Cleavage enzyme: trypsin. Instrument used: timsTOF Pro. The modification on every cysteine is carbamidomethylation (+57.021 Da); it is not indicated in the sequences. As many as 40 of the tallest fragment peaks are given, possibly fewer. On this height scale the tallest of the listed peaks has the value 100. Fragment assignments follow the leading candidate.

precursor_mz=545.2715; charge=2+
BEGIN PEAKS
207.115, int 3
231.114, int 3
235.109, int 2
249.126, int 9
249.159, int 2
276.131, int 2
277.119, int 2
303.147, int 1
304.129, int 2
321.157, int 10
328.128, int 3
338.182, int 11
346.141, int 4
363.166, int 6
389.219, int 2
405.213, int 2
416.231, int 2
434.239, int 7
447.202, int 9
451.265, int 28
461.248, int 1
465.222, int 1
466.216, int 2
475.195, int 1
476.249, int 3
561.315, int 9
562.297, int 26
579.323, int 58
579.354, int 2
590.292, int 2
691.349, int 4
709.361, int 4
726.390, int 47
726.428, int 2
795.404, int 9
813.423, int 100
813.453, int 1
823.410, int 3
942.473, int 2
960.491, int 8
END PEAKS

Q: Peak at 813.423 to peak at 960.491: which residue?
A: Gap: 147.068 | Match: phenylalanine (F) | Residue mass: 147.068

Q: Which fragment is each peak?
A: 338.182 y2 | 451.265 y3 | 579.323 y4 | 726.390 y5 | 813.423 y6 | 960.491 y7 | 277.119 b2 | 321.157 y2-NH3 | 434.239 y3-NH3 | 561.315 y4-H2O | 562.297 y4-NH3 | 709.361 y5-NH3 | 942.473 y7-H2O | 346.141 b3-H2O | 249.126 a2 | 235.109 FS internal | 276.131 FQ internal | 363.166 SFQ internal | 389.219 FQL internal | 405.213 QLY internal | 476.249 SFQL internal

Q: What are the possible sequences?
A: EFSFQLYR
Probability: 0.99

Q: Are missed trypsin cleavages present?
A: Missed sites: 0.

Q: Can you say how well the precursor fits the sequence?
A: By calculation the m/z is 545.2718, which means an error of -0.6 ppm.